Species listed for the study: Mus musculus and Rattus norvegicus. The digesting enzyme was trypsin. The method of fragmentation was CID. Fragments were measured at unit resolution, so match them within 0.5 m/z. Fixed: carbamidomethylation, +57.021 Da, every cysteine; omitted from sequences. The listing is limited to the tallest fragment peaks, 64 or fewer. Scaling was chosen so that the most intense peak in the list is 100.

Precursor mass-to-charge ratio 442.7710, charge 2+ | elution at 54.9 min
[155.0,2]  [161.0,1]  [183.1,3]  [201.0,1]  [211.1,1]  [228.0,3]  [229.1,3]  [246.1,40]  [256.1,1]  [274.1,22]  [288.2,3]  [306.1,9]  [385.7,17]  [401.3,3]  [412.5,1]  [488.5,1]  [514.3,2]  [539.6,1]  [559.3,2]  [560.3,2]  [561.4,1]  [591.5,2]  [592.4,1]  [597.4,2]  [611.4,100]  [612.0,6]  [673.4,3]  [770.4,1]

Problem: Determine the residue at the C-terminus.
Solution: It is arginine (R).

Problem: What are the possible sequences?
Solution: CLPLILR
Estimated probability: 0.99

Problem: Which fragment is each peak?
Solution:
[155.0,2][unknown]  [161.0,1][unknown]  [183.1,3][unknown]  [201.0,1][unknown]  [211.1,1][unknown]  [228.0,3][unknown]  [229.1,3][unknown]  [246.1,40][a(2)]  [256.1,1][b(2)-H2O]  [274.1,22][b(2)]  [288.2,3][y(2)]  [306.1,9][y(5) 2+]  [385.7,17][unknown]  [401.3,3][y(3)]  [412.5,1][unknown]  [488.5,1][unknown]  [514.3,2][unknown]  [539.6,1][unknown]  [559.3,2][unknown]  [560.3,2][unknown]  [561.4,1][unknown]  [591.5,2][unknown]  [592.4,1][unknown]  [597.4,2][b(5)]  [611.4,100][y(5)]  [612.0,6][unknown]  [673.4,3][unknown]  [770.4,1][unknown]

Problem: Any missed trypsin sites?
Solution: Zero missed sites.